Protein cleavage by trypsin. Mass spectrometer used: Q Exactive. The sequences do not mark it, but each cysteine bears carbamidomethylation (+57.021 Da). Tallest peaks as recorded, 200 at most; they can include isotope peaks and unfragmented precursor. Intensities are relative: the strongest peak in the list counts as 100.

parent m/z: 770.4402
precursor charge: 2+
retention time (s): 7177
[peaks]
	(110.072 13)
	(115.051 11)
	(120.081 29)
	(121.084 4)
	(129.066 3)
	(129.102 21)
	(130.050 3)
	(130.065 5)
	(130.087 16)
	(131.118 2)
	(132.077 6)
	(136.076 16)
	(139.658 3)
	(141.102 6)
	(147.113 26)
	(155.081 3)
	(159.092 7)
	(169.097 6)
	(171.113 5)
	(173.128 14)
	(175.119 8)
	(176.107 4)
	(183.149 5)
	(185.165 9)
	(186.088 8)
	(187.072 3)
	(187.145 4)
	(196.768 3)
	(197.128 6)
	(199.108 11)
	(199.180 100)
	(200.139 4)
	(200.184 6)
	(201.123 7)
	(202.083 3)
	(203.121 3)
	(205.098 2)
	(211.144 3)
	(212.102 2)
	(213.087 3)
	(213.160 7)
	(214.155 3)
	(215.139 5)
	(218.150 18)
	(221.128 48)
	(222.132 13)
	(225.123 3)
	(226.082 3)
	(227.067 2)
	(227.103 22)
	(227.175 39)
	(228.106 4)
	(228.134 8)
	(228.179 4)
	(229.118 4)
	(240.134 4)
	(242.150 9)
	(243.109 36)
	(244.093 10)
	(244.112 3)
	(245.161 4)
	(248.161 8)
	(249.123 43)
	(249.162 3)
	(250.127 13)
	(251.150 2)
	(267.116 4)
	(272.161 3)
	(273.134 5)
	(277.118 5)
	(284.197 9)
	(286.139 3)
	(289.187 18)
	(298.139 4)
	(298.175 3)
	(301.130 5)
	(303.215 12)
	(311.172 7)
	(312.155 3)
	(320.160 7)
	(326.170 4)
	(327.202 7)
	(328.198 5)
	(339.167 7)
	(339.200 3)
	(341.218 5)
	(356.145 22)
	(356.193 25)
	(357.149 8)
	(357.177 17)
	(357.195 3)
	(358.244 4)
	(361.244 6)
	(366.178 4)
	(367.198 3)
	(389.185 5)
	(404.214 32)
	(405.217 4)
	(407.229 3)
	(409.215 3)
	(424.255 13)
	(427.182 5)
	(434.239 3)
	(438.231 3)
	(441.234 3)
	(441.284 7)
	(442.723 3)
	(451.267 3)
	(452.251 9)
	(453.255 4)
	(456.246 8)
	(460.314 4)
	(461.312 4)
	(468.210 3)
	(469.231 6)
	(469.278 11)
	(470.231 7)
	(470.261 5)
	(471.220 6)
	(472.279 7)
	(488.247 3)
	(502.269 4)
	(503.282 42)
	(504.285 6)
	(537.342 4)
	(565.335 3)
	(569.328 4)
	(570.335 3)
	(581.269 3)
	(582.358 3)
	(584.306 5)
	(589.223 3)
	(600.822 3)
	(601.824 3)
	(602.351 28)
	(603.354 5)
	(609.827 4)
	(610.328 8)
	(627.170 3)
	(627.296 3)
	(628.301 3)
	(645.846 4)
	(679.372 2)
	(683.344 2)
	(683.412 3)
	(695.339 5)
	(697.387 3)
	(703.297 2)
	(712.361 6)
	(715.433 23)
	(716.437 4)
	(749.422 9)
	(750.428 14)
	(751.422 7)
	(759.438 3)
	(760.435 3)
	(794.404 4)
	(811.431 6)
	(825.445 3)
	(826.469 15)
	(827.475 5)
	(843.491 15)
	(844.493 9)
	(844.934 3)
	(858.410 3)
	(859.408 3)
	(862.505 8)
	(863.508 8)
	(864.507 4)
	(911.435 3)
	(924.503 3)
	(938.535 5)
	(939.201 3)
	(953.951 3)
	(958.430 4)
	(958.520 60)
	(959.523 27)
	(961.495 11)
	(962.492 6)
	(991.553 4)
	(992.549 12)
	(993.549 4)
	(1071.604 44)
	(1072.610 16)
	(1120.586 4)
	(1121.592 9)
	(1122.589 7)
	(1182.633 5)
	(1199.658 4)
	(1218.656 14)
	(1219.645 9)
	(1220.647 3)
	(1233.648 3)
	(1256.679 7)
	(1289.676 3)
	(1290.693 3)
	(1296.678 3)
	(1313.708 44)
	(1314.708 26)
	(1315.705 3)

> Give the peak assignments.
- 115.051: internal-GG
- 129.102: y1-H2O
- 130.087: y1-NH3
- 147.113: y1
- 171.113: internal-LG
- 185.165: internal-LV-CO
- 186.088: internal-GQ
- 187.072: internal-DA
- 199.180: a2
- 200.139: y2-H2O
- 200.184: a2 13C
- 201.123: y2-NH3
- 213.160: internal-LV
- 214.155: internal-QL-CO
- 218.150: y2
- 227.175: b2
- 228.134: internal-LGG
- 228.179: b2 13C
- 229.118: internal-LD
- 242.150: internal-QL
- 243.109: internal-GGQ
- 244.093: internal-DQ
- 244.112: internal-GGQ 13C
- 272.161: y3-NH3
- 284.197: b3
- 286.139: internal-VDA
- 289.187: y3
- 341.218: b4
- 356.193: internal-LGGQ
- 357.177: internal-QLD
- 357.195: internal-LGGQ 13C
- 404.214: y4
- 405.217: y4 13C
- 441.284: a5
- 451.267: b5-H2O
- 452.251: b5-NH3
- 453.255: b5-NH3 13C
- 456.246: internal-DQLV
- 469.278: b5
- 470.261: internal-LDQL
- 503.282: y5
- 504.285: y5 13C
- 565.335: b6-NH3
- 582.358: b6
- 602.351: y6
- 603.354: y6 13C
- 679.372: b7-H2O
- 697.387: b7
- 715.433: y7
- 716.437: y7 13C
- 825.445: b8
- 826.469: y8-NH3
- 827.475: y8-NH3 13C
- 843.491: y8
- 844.493: y8 13C
- 938.535: b9
- 958.520: y9
- 959.523: y9 13C
- 1071.604: y10
- 1072.610: y10 13C
- 1182.633: y11-NH3
- 1199.658: y11
- 1256.679: y12
- 1296.678: y13-NH3
- 1313.708: y13
- 1314.708: y13 13C
- 1315.705: y13 13C2

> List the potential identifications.
LLGGQLDQLVVDAAK
ID confidence: very high
Probably co-isolated: TFAPEEISAMVLTK, 2+, precursor 768.90. Ions: y2 248.161, b2 249.123, b3 320.160, y3 361.244, y4 460.314, y7 749.422, y8 862.505, y9 991.553, y10 1120.586